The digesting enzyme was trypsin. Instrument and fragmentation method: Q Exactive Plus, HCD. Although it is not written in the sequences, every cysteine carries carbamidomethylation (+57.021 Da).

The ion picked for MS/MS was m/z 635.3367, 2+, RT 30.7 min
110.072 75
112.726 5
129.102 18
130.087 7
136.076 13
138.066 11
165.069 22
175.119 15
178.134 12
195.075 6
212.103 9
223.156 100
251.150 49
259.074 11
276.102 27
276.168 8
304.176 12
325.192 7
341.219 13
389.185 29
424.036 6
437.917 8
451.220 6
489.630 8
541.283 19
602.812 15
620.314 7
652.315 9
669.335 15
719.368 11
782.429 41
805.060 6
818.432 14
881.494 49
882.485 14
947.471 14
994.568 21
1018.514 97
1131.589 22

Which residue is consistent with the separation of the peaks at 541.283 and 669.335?
With a residue mass of 128.059, glutamine (Q) matches the gap of 128.052.

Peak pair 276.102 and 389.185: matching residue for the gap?
The two peaks differ by 113.083; this matches leucine or isoleucine (L/I), residue mass 113.084.

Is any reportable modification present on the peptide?
Yes, it is modified: oxidation on M1.

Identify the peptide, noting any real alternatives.
M[Oxidation]QIVLQGHATR
Certainty: probable, 90%

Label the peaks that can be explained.
110.072 -> Imm-H, 175.119 -> y1, 212.103 -> b2-CH4SO, 259.074 -> b2-NH3, 276.102 -> b2, 276.168 -> y2, 341.219 -> internal-QIV, 389.185 -> b3, 541.283 -> y5, 652.315 -> y6-NH3, 669.335 -> y6, 782.429 -> y7, 881.494 -> y8, 994.568 -> y9

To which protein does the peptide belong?
Zinc finger protein 143 (ZNF143, P52747), residues 214 to 224.

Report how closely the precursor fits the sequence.
Theory gives m/z 635.3402; the error is then -5.6 ppm.

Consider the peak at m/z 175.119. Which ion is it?
At m/z 175.119: y1, corresponding to the last residue (R), charge 1+.